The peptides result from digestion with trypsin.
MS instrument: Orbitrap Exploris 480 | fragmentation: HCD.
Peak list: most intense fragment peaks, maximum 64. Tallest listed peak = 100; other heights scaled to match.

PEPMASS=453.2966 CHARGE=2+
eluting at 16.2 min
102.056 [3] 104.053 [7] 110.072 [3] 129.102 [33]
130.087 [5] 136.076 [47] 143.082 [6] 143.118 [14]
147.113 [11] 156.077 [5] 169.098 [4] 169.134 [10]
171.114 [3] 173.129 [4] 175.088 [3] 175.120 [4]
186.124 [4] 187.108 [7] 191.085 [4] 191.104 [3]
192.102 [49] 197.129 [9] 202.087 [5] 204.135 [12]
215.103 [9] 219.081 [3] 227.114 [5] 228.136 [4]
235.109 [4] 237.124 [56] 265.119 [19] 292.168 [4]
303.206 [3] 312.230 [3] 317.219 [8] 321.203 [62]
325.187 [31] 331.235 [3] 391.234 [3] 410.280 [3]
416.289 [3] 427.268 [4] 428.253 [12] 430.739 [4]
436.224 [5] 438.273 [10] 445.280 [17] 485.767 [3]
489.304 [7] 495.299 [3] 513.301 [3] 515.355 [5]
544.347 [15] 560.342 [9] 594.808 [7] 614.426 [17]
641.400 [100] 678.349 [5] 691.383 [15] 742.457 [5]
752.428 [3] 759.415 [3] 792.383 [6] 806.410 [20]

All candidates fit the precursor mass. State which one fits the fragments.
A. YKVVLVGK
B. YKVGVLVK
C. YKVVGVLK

Candidate A. b and y ions with a match: 8 for A, 5 for B and 6 for C.

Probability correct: 99%
Peak labels: 129.102 (y(1)-H2O), 130.087 (y(1)-NH3), 136.076 (imm(Y)), 147.113 (y(1)), 186.124 (y(2)-H2O), 187.108 (y(2)-NH3), 204.135 (y(2)), 292.168 (b(2)), 303.206 (y(3)), 391.234 (b(3)), 416.289 (y(4)), 515.355 (y(5)), 614.426 (y(6)), 742.457 (b(7)-NH3)
Likely co-fragmented peptide: VDMASAAIK [z=2] - 215.103 (b(2)), 331.235 (y(3)), 489.304 (y(5)), 560.342 (y(6)), 691.383 (y(7)), 806.410 (y(8))